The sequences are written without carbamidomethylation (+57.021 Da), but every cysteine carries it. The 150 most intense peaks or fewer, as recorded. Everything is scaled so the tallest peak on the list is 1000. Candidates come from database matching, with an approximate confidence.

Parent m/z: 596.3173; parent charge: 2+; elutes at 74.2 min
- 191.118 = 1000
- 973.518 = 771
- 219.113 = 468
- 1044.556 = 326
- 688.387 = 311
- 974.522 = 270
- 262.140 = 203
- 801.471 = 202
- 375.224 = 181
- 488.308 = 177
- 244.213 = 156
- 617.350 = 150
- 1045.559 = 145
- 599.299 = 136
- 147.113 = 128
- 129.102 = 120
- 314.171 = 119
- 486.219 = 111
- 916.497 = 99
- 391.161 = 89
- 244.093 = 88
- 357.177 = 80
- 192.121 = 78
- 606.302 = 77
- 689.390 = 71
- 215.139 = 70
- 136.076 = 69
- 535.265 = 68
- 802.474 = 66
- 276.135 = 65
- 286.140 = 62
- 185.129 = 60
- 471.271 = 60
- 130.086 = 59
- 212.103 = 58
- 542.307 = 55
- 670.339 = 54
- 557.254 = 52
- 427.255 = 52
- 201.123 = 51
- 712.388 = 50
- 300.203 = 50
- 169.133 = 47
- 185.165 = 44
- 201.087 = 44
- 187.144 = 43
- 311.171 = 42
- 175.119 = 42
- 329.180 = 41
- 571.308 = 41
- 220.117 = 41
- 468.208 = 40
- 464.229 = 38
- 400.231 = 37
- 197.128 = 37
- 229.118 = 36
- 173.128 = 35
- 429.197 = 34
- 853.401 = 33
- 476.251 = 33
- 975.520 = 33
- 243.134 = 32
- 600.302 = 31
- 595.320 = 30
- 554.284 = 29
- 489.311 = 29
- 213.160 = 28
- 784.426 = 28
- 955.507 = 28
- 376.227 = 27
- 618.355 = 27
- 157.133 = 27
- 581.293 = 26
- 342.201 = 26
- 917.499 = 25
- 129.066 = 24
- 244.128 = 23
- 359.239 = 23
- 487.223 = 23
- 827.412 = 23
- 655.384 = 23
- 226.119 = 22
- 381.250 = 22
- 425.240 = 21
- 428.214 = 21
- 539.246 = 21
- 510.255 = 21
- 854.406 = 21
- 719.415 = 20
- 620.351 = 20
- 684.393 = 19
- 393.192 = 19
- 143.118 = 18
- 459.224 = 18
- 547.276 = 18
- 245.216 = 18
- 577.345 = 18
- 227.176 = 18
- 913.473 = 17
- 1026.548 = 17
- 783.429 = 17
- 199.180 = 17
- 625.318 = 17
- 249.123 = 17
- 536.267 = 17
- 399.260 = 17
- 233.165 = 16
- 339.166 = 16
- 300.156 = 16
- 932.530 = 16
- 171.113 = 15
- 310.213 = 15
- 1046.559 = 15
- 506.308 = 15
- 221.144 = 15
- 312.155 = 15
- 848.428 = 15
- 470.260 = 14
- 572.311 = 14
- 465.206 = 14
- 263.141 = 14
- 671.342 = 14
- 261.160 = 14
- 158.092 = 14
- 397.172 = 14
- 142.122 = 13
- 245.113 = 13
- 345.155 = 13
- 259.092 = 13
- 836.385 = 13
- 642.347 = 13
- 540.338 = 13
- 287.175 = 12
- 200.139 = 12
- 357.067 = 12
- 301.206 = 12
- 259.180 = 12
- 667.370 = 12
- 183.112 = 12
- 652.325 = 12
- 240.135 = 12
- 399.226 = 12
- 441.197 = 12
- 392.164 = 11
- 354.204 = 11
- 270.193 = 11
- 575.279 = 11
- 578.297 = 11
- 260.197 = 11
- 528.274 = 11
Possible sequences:
  FAGDLAELLDK (0.99)
Modifications: none
Monoisotopic mass: 1190.6183 Da
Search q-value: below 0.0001
Precursor neutral mass: 1190.620 Da
Residues the ladder does not order: none
Explained peaks: 147.113 (y1), 262.140 (y2), 375.224 (y3), 488.308 (y4), 617.350 (y5), 688.387 (y6), 801.471 (y7), 916.497 (y8), 973.518 (y9), 1044.556 (y10), 219.113 (b2), 276.135 (b3), 391.161 (b4), 575.279 (b6), 129.102 (y1-H2O), 130.086 (y1-NH3), 244.128 (y2-H2O), 245.113 (y2-NH3), 955.507 (y9-H2O), 1026.548 (y10-H2O), 191.118 (a2), 129.066 (int AG), 157.133 (int LA-CO), 185.129 (int LA), 199.180 (int LL-CO), 201.087 (int AE), 201.123 (int DL-CO), 215.139 (int EL-CO), 227.176 (int LL), 229.118 (int DL), 243.134 (int EL), 244.093 (int AGD), 286.140 (int GDL), 300.156 (int DLA), 314.171 (int LAE), 342.201 (int LLD), 357.177 (int AGDL), 427.255 (int LAEL), 429.197 (int DLAE), 192.121 (a2 13C), 220.117 (b2 13C), 263.141 (y2 13C), 376.227 (y3 13C), 392.164 (b4 13C), 489.311 (y4 13C), 618.355 (y5 13C), 689.390 (y6 13C), 802.474 (y7 13C), 917.499 (y8 13C), 974.522 (y9 13C), 975.520 (y9 13C2), 1045.559 (y10 13C), 1046.559 (y10 13C2)

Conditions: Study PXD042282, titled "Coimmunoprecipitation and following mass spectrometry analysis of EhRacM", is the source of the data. The biological material was derived from Entamoeba histolytica HM-1:IMSS. The sample: strain: HM-1:IMSS; material: trophozoites; genotype: empty vector (pEhEx-HA mock); treatment: DSP crosslinking; medium: BIS medium; extract: anti-HA co-immunoprecipitation eluate. Protein digestion was performed with trypsin. Instrument used: Orbitrap Fusion Lumos.